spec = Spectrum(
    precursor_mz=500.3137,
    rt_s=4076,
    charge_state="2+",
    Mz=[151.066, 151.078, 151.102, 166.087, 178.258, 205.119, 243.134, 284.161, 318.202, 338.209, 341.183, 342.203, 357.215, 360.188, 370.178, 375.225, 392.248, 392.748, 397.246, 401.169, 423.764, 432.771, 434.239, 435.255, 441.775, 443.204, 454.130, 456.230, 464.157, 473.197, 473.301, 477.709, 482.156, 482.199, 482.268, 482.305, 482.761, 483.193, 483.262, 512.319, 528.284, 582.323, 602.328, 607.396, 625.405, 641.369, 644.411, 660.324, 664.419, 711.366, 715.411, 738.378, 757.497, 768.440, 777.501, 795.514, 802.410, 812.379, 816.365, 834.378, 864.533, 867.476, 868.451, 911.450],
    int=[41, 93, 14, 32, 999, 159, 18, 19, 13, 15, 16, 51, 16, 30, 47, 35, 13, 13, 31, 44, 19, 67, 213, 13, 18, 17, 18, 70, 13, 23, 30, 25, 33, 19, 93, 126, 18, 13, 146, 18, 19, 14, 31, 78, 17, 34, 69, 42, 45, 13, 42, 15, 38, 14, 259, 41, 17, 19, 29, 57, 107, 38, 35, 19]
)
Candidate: ELLRIGLSV 99%
Elemental formula: C45H82N12O13; Calculated monoisotopic mass: 998.6124 Da; Mass error: +0.4 ppm; Matched intensity: 27%; Backbone bonds with an ion: 7 of 8; Species: Homo sapiens; Neutral mass: 998.613 Da
Annotated peaks:
mz,ion
205.12,y2
243.13,b2
318.20,y3
338.21,b3-H2O
357.22,y4-H2O
375.23,y4
432.77,b8-H2O++
441.78,b8++
512.32,b4
607.40,b5-H2O
625.41,b5
644.41,y6
664.42,b6-H2O
757.50,y7
777.50,b7-H2O
795.51,b7
864.53,b8-H2O

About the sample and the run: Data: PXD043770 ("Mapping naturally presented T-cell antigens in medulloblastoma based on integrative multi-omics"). The sample is from Homo sapiens. Conditions of this sample: material: brain tumor tissue; clinical group: medulloblastoma; extract: HLA class I immunoprecipitation (W6/32). Data were acquired on peptides that had not been treated with a protease. Data were collected with CID fragmentation on Orbitrap Fusion Lumos.